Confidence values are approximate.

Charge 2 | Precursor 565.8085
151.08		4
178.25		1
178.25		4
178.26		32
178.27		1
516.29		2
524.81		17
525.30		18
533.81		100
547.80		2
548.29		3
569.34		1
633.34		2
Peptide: QVNRPLTM[Oxidation]R - weak, 60%; else something unlisted - weak, 40%
Measured neutral mass: 1129.602 Da
Fragment ions: 633.34: y5, 569.34: y5-64, 533.81: precursor-64(2+)

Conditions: organism=Homo sapiens. Experimental condition: material: brain tumor tissue; clinical group: medulloblastoma; extract: HLA class I immunoprecipitation (W6/32). The peptides were measured without protease digestion. Data were collected with CID fragmentation on Orbitrap Fusion Lumos.